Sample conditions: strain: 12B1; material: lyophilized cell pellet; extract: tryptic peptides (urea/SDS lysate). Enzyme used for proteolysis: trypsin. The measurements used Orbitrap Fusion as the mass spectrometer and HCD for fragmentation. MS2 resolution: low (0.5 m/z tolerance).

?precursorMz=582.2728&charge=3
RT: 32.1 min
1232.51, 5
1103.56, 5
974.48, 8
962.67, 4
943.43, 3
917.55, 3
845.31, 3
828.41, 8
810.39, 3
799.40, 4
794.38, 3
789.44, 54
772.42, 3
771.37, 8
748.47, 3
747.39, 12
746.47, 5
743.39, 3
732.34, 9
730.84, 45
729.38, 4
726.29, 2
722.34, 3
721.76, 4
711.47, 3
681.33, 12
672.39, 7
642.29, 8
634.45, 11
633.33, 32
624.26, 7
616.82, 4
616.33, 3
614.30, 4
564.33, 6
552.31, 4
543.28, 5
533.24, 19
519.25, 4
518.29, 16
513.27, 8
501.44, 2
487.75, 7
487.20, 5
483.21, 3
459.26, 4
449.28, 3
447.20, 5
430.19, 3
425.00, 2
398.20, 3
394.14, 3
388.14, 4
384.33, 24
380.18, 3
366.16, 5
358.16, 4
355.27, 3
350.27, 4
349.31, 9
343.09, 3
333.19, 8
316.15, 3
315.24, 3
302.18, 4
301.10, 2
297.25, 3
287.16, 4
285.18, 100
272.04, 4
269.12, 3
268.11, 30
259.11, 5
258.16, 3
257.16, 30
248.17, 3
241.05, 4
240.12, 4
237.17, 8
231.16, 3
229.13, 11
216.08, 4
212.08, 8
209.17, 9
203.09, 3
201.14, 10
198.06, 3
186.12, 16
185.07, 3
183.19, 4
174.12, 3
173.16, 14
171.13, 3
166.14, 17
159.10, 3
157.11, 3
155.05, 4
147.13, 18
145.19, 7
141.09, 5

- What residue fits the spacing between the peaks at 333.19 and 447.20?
  Subtraction gives 114.01, which matches the residue mass of asparagine (N) (114.04).

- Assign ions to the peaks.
  147.13 y1, 257.16 a2 or b4^2+, 268.11 b2-NH3, 285.18 b2, 315.24 y3-H2O, 316.15 y3-NH3, 333.19 y3, 384.33 b3, 430.19 y4-NH3, 447.20 y4, 459.26 y9^2+, 513.27 b4, 518.29 y5, 519.25 y5 isotope, 552.31 y11^2+, 616.33 y6-NH3, 616.82 y12^2+, 633.33 y6, 634.45 y6 isotope, 642.29 b5, 681.33 y13^2+, 730.84 y14^2+, 732.34 y7, 771.37 b6, 789.44 y8, 799.40 y15^2+, 810.39 b7-H2O, 828.41 b7, 917.55 y9, 974.48 y10, 1103.56 y11

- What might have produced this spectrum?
  1. FHVEEEGKGVDANGEK, 0.99

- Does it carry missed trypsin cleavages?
  1, after K8.

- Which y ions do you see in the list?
  y1, y3, y4, y5, y6, y7, y8, y9, y10, y11, y12, y13, y14 and y15.